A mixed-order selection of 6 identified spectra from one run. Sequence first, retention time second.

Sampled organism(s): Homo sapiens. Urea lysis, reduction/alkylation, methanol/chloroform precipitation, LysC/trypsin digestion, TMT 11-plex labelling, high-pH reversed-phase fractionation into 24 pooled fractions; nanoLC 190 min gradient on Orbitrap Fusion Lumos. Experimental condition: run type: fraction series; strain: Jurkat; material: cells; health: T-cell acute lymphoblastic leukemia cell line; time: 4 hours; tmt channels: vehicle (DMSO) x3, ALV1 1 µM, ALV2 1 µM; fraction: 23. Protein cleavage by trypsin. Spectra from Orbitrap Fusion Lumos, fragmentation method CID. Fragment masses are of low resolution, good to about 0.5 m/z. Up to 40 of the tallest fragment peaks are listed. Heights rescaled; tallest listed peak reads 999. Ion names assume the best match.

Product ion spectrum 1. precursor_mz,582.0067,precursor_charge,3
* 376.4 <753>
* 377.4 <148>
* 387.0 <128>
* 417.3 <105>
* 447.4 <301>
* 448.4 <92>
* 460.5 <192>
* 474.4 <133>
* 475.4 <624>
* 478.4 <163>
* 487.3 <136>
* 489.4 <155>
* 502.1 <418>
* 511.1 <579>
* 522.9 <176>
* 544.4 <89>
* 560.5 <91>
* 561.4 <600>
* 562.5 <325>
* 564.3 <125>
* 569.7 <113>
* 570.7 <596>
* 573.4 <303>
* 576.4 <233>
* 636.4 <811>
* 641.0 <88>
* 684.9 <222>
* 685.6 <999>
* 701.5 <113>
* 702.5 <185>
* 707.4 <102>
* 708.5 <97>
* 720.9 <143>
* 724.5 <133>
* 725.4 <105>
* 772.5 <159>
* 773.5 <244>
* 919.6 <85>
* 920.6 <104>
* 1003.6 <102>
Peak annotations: 376.4 is y1+, 447.4 is y2+, 561.4 is y3+, 724.5 is y4+, 772.5 is b6+, 387.0 is b6++, 919.6 is b7+, 460.5 is b7++, 511.1 is b8++, 684.9 is b11++, 544.4 is y3-NH3+, 707.4 is y4-NH3+, 502.1 is b8-H2O++, 701.5 is b5+ or y11++, 377.4 is y1+ iso1, 448.4 is y2+ iso1
Rank 1: (+229.16)-LASSIAFTYNAK(+229.16)
Confidence in the match: secure
Elution time: 128.0 minutes

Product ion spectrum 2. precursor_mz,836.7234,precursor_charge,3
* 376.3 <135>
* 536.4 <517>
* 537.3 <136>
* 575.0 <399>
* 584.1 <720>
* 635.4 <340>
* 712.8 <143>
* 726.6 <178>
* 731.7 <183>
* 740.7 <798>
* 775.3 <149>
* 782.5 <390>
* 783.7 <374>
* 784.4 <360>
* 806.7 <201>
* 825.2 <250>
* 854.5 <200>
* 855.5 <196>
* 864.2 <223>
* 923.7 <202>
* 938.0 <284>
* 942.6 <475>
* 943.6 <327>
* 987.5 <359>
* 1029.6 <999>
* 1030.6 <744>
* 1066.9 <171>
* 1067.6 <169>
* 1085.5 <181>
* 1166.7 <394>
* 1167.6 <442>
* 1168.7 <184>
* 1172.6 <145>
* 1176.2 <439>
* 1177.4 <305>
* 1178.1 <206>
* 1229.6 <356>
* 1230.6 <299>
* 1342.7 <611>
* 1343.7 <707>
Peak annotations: 376.3 is y1+, 536.4 is y2+, 635.4 is y3+, 782.5 is y4+, 942.6 is y5+, 1029.6 is y6+, 1166.7 is y7+, 584.1 is y7++, 712.8 is y10++, 854.5 is b5+, 1085.5 is b7+, 1172.6 is b8+, 1229.6 is b9+, 1342.7 is b10+, 740.7 is b11++, 864.2 is b13++, 731.7 is b11-H2O++, 1066.9 is b16++ or y16++, 537.3 is y2+ iso1, 943.6 is y5+ iso1, 1030.6 is y6+ iso1, 1230.6 is b9+ iso1
Rank 1: (+229.16)-FTC(+57.02)SEC(+57.02)ASGIHSC(+57.02)FVC(+57.02)K(+229.16)
Confidence in the match: secure
Elution time: 86.0 minutes

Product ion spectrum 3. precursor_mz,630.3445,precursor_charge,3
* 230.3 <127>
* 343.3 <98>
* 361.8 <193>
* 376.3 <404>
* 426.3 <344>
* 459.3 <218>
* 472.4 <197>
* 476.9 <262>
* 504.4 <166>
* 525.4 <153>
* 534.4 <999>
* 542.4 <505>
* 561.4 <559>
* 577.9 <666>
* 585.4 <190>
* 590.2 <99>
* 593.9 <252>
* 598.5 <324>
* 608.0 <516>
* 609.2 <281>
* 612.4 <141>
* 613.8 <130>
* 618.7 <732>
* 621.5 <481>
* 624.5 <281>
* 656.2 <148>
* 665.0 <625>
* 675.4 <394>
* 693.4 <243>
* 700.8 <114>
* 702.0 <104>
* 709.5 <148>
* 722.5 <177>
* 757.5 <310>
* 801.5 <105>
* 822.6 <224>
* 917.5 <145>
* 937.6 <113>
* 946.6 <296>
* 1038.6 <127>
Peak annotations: 376.3 is y1+, 504.4 is y2+, 561.4 is y3+, 675.4 is y4+, 822.6 is y5+, 937.6 is y6+, 1038.6 is y7+, 709.5 is y10++, 343.3 is b1+, 472.4 is b2+, 585.4 is b3+, 722.5 is b4+, 361.8 is b4++, 426.3 is b5++, 476.9 is b6++, 534.4 is b7++, 608.0 is b8++, 665.0 is b9++, 693.4 is b10++, 757.5 is b11++, 525.4 is b7-H2O++, 624.5 is precursor-H2O+++
Rank 1: (+229.16)-IELHETDFNGQK(+229.16)
Confidence in the match: secure
Elution time: 65.4 minutes

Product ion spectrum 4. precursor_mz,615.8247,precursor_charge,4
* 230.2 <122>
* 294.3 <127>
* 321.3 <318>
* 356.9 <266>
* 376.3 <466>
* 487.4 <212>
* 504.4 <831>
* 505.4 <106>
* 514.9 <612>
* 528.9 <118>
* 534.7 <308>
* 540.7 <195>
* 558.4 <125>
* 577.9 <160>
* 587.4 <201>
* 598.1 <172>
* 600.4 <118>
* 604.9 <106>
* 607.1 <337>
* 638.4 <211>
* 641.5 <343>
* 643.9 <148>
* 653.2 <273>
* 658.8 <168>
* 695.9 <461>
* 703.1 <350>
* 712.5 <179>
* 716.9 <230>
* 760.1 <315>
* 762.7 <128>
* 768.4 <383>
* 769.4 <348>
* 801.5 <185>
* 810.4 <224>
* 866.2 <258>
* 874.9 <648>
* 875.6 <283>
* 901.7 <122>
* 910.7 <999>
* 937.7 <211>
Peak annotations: 376.3 is y1+, 504.4 is y2+, 641.5 is y3+, 321.3 is y3++, 712.5 is y4+, 356.9 is y4++, 528.9 is y7++, 716.9 is y10++, 937.7 is y14++, 587.4 is b1+, 294.3 is b1++, 514.9 is b5++, 558.4 is b6++, 638.4 is b7++, 703.1 is b8++, 760.1 is b9++, 810.4 is b10++, 874.9 is b11++, 910.7 is b12++, 653.2 is b13+++, 695.9 is b14+++, 487.4 is y2-NH3+, 801.5 is b10-H2O++, 866.2 is b11-H2O++, 901.7 is b12-H2O++, 505.4 is y2+ iso1
Rank 1: (+229.16)-K(+229.16)PTQDSC(+57.02)ENTEAHQK(+229.16)
Confidence in the match: secure
Elution time: 15.2 minutes

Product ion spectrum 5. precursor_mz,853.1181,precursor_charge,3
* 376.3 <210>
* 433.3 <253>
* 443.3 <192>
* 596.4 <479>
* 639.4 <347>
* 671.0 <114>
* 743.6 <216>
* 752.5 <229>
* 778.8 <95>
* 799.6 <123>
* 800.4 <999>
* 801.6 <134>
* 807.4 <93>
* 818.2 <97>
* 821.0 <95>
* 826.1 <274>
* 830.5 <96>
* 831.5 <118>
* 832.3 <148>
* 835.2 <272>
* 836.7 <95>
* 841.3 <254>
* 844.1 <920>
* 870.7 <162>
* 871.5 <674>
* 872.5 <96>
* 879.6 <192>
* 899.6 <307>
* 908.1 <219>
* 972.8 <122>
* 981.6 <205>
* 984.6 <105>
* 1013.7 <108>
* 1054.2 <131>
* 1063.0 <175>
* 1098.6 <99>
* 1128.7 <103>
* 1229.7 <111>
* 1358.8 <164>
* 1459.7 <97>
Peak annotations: 376.3 is y1+, 433.3 is y2+, 596.4 is y3+, 743.6 is y4+, 800.4 is y5+, 871.5 is y6+, 984.6 is y7+, 1098.6 is y8+, 443.3 is b2+, 639.4 is b4+, 752.5 is b5+, 899.6 is b6+, 1013.7 is b7+, 1128.7 is b8+, 1229.7 is b9+, 1358.8 is b10+, 1459.7 is b11+, 844.1 is b13++, 879.6 is b14++, 908.1 is b15++, 981.6 is b16++, 1063.0 is b17++, 821.0 is y13-H2O++, 671.0 is b10-H2O++, 835.2 is b13-H2O++, 870.7 is b14-H2O++, 972.8 is b16-H2O++, 1054.2 is b17-H2O++, 801.6 is y5+ iso1, 872.5 is y6+ iso1
Rank 1: (+229.16)-NVPVLFNDTETNLAGM(+15.99)YGK(+229.16)
Confidence in the match: secure
Elution time: 166.9 minutes

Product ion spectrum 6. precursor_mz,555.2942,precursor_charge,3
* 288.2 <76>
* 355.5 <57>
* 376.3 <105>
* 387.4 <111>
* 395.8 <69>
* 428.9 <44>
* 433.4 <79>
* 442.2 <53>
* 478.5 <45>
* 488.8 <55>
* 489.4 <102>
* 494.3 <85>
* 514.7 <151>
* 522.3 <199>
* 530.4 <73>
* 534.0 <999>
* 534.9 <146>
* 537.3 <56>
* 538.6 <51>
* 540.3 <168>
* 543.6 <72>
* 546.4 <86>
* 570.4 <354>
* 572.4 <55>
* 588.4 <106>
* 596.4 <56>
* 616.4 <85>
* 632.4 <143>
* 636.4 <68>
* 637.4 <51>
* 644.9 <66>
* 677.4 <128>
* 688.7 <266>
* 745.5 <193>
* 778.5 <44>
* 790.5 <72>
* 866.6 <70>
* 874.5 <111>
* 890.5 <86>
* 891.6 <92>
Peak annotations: 288.2 is y2+, 530.4 is y4+, 677.4 is y5+, 790.5 is y6+, 395.8 is y6++, 488.8 is y8++, 874.5 is b6+, 494.3 is b7++, 632.4 is b9++, 688.7 is b10++, 572.4 is y10-H2O++, 428.9 is b6-H2O++, 745.5 is b5+ or b11++
Rank 1: (+229.16)-WSNAGELM(+15.99)ELIR
Confidence in the match: secure
Elution time: 152.7 minutes